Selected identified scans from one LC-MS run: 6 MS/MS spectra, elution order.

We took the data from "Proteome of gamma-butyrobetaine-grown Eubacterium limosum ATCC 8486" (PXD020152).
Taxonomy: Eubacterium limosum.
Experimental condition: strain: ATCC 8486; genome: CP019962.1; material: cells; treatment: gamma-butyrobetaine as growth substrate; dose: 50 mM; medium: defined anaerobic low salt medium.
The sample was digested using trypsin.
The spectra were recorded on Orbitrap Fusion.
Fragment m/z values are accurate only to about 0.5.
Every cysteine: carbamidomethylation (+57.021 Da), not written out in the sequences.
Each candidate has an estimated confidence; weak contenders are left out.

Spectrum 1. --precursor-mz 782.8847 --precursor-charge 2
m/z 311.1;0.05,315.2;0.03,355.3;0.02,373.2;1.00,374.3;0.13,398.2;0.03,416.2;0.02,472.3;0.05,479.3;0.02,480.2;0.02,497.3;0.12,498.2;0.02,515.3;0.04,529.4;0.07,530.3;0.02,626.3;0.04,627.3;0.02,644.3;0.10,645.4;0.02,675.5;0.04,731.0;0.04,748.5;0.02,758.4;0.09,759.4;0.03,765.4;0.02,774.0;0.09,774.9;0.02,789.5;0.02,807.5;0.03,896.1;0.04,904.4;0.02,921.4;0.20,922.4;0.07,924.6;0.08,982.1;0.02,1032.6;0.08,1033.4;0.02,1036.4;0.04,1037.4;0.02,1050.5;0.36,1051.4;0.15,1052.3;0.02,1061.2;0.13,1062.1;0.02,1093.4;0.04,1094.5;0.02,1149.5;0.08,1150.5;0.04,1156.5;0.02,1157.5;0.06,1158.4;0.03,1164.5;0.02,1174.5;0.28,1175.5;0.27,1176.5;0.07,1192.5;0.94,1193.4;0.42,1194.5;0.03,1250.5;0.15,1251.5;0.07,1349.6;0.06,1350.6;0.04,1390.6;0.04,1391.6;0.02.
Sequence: SQVTVEYNDGVPTR
Confidence: 99%
Also possible: nothing close
Modifications: none
Precursor error: +1.2 ppm
Order not shown by the fragments: S1-Q2, E6-Y7, N8-D9, P12-T13
Ions assigned:
| m/z | ion |
|---|---|
| 315.2 | b3 |
| 373.2 | y3 |
| 374.3 | y3 13C |
| 398.2 | b4-H2O |
| 416.2 | b4 |
| 472.3 | y4 |
| 497.3 | b5-H2O |
| 515.3 | b5 |
| 529.4 | y5 |
| 530.3 | y5 13C |
| 644.3 | b6 or y6 |
| 675.5 | y12++ |
| 758.4 | y7 |
| 759.4 | y7 13C |
| 774.0 | precursor-H2O++ |
| 789.5 | b7-H2O |
| 807.5 | b7 |
| 921.4 | y8 or b8 |
| 1036.4 | b9 |
| 1037.4 | b9 13C |
| 1050.5 | y9 |
| 1051.4 | y9 13C |
| 1093.4 | b10 |
| 1094.5 | b10 13C |
| 1149.5 | y10 |
| 1150.5 | y10 13C |
| 1164.5 | a11 |
| 1174.5 | b11-H2O |
| 1192.5 | b11 |
| 1193.4 | b11 13C |
| 1250.5 | y11 |
| 1251.5 | y11 13C |
| 1349.6 | y12 |
| 1350.6 | y12 13C |
| 1390.6 | b13 |
| 1391.6 | b13 13C |

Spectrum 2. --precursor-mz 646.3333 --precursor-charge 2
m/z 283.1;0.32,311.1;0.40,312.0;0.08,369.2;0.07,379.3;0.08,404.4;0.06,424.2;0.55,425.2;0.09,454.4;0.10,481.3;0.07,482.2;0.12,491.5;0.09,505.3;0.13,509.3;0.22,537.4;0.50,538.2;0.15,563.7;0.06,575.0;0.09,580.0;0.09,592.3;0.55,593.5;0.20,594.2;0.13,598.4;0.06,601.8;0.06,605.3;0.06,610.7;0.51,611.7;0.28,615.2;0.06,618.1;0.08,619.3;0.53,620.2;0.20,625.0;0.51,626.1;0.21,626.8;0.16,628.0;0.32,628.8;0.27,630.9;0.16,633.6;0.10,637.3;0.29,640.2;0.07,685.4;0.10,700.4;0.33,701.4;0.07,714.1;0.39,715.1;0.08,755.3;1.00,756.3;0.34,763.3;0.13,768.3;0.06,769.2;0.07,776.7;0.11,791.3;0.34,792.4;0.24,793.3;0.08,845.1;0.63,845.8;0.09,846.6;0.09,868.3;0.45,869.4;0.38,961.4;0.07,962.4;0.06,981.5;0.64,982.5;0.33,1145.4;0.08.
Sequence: FYLLYSTQEK
Confidence: 99%
Also possible: nothing close
Modifications: none
Precursor error: +1.9 ppm
Order not shown by the fragments: F1-Y2, Q8-E9
Ions assigned:
| m/z | ion |
|---|---|
| 283.1 | a2 |
| 311.1 | b2 |
| 369.2 | y6-H2O++ |
| 404.4 | y3 |
| 424.2 | b3 |
| 425.2 | b3 13C |
| 491.5 | y8++ |
| 505.3 | y4 |
| 509.3 | a4 |
| 537.4 | b4 |
| 538.2 | b4 13C |
| 592.3 | y5 |
| 593.5 | y5 13C |
| 637.3 | precursor-H2O++ |
| 700.4 | b5 |
| 701.4 | b5 13C |
| 755.3 | y6 |
| 756.3 | y6 13C |
| 868.3 | y7 |
| 981.5 | y8 |
| 982.5 | y8 13C |
| 1145.4 | b9 |

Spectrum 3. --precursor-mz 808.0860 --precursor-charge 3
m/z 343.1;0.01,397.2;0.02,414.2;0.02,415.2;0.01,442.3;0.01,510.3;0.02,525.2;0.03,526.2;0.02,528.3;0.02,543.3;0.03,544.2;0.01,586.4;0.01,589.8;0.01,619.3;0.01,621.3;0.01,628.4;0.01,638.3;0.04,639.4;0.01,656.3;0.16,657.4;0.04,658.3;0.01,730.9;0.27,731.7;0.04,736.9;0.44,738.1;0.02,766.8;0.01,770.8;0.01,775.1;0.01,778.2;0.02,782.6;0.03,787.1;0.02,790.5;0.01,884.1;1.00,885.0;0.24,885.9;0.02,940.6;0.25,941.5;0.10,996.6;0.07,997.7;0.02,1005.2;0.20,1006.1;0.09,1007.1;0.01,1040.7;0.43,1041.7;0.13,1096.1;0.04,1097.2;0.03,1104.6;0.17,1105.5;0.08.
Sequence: TLQAEIPELMNVEIGSQIHSGR
Confidence: 90%
Also possible: nothing close
Modifications: none
Precursor error: +1.6 ppm
Order not shown by the fragments: T1-L2, P7-R22
Ions assigned:
| m/z | ion |
|---|---|
| 397.2 | b4-NH3 |
| 414.2 | b4 |
| 525.2 | b5-H2O |
| 543.3 | b5 |
| 544.2 | b5 13C |
| 638.3 | b6-H2O |
| 639.4 | b6-H2O 13C |
| 656.3 | b6 |
| 657.4 | b6 13C |
| 730.9 | y20-H2O+++ |
| 736.9 | y20+++ |
| 782.6 | b14-H2O++ |
| 884.1 | y16++ |
| 940.6 | y17++ |
| 1005.2 | y18++ |
| 1040.7 | y19++ |
| 1104.6 | y20++ |

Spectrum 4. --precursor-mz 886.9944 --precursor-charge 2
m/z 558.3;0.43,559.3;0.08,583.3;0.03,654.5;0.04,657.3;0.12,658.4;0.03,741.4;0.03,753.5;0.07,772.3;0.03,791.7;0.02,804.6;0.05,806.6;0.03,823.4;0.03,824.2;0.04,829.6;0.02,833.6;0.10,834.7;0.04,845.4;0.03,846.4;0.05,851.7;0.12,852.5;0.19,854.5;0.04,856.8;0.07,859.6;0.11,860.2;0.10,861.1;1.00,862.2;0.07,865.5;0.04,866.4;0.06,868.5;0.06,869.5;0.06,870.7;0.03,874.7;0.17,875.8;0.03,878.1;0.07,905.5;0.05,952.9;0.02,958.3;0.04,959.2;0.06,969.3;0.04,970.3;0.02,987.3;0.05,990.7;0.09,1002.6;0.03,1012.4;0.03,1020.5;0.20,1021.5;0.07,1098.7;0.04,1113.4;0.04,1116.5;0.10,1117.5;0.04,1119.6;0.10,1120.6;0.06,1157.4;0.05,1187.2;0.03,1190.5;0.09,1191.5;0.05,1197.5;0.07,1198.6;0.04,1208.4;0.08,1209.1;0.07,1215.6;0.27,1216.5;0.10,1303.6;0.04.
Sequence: IQDLLAVDTFVPQSVK
Confidence: 99%
Also possible: nothing close
Modifications: none
Precursor error: +1.3 ppm
Order not shown by the fragments: I1-L4, P12-K16
Ions assigned:
| m/z | ion |
|---|---|
| 558.3 | y5 |
| 559.3 | y5 13C |
| 583.3 | b5 |
| 654.5 | b6 |
| 657.3 | y6 |
| 658.4 | y6 13C |
| 753.5 | b7 |
| 804.6 | y7 |
| 868.5 | b8 |
| 905.5 | y8 |
| 1020.5 | y9 |
| 1021.5 | y9 13C |
| 1116.5 | b10 |
| 1117.5 | b10 13C |
| 1119.6 | y10 |
| 1120.6 | y10 13C |
| 1190.5 | y11 |
| 1191.5 | y11 13C |
| 1197.5 | b11-H2O |
| 1215.6 | b11 |
| 1216.5 | b11 13C |
| 1303.6 | y12 |

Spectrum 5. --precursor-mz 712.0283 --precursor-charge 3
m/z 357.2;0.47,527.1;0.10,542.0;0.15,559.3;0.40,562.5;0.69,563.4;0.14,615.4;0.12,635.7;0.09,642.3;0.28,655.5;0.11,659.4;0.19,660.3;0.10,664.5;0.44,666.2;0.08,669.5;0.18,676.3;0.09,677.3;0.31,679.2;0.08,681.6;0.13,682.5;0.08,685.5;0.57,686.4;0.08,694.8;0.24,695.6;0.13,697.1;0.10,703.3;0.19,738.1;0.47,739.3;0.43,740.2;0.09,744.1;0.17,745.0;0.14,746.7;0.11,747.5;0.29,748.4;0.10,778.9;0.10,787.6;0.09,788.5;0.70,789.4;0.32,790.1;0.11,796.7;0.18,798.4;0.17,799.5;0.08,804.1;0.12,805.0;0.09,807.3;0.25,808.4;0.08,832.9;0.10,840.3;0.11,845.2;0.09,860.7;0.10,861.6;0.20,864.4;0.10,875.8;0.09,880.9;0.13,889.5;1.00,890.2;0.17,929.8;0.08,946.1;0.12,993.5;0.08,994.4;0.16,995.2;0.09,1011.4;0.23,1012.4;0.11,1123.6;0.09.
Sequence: SEDNITFGFPDLGVDGIPIK
Confidence: 99%
Also possible: nothing close
Modifications: none
Precursor error: +0.0 ppm
Order not shown by the fragments: S1-N4, P10-L12, G13-V14, D15-G16, P18-K20
Ions assigned:
| m/z | ion |
|---|---|
| 357.2 | y3 |
| 559.3 | b5 |
| 562.5 | y11++ |
| 635.7 | y12++ |
| 642.3 | y6 |
| 664.5 | y13++ |
| 738.1 | y14++ |
| 788.5 | y15++ |
| 798.4 | y8 |
| 799.5 | y8 13C |
| 807.3 | b7 |
| 808.4 | b7 13C |
| 832.9 | b16++ |
| 845.2 | y16++ |
| 864.4 | b8 |
| 889.5 | b17++ |
| 994.4 | b9-NH3 or b19++ |
| 1011.4 | b9 |
| 1012.4 | b9 13C |
| 1123.6 | y11 |

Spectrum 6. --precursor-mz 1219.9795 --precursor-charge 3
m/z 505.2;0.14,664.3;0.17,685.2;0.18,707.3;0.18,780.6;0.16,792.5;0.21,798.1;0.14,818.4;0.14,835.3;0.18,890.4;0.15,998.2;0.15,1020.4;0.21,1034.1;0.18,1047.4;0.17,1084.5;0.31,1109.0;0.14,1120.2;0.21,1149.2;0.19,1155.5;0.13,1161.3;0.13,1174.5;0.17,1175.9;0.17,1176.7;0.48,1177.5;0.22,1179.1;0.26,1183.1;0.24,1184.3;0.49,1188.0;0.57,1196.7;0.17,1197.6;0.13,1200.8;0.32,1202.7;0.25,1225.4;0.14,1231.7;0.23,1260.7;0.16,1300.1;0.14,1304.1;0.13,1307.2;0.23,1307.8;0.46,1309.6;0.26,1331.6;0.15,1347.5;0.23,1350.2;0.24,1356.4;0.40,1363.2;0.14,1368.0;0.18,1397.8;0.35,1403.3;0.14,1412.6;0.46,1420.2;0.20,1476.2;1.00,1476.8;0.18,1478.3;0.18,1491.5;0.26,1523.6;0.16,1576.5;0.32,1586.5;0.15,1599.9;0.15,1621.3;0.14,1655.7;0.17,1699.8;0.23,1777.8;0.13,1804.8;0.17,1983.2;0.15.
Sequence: LGANHPMGPLALGDLIGLDVVLAIMEVLQAETGSDK
Confidence: 90%
Also possible: nothing close
Modifications: none
Precursor error: +0.3 ppm
Order not shown by the fragments: L1-A11, L12-L22, A23-I24, V27-L28, A30-E31, T32-G33, S34-K36
Ions assigned:
| m/z | ion |
|---|---|
| 707.3 | y7 |
| 818.4 | y8-NH3 |
| 835.3 | y8 |
| 1047.4 | y10 |
| 1084.5 | b22++ |
| 1155.5 | b12-NH3 |
| 1176.7 | y11 |
| 1300.1 | y25++ |
| 1307.8 | y12 |
| 1403.3 | b28-H2O++ |
| 1412.6 | b28++ |
| 1476.2 | b29++ |
| 1491.5 | y14 |
| 1576.5 | b31++ |
| 1655.7 | b33++ |